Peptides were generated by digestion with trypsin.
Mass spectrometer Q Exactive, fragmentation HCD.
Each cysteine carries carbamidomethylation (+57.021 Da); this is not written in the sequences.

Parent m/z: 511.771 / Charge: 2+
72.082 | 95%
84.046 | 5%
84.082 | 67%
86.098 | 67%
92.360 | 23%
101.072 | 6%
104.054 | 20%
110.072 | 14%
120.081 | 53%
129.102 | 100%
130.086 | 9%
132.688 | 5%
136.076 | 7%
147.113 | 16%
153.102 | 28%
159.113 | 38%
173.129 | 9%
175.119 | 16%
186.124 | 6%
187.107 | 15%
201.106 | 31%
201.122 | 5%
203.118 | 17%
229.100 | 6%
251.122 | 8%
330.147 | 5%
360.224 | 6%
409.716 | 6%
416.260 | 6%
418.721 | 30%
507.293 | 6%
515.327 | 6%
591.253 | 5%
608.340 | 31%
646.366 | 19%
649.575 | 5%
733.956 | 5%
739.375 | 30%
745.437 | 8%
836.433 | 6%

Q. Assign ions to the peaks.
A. 147.113 -> y(1) +K, 360.224 -> y(3) +NV, 507.293 -> y(4) +F, 608.340 -> y(5) +T, 739.375 -> y(6) +M, 836.433 -> y(7) +P, 418.721 -> y(7)(2+), 187.107 -> b(2) +VS, 129.102 -> y(1)-H2O, 130.086 -> y(1)-NH3, 409.716 -> y(7)-H2O(2+), 159.113 -> a(2), 201.106 -> internal-PM-CO, 229.100 -> internal-PM, 330.147 -> internal-PMT, 72.082 -> imm V, 84.082 -> imm K-NH3, 104.054 -> imm M, 120.081 -> imm F

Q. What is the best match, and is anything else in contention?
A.
* VSPMTFNVK	99%

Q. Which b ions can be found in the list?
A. b2.

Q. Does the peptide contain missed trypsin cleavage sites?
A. No missed cleavages.

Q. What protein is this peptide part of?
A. Caveolae-associated protein 2 (cavin2, A0A1S3PL20), residues 341 to 349 (not unique: other genes encoding it, 1).

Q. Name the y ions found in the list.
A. y1, y3, y4, y5, y6 and y7.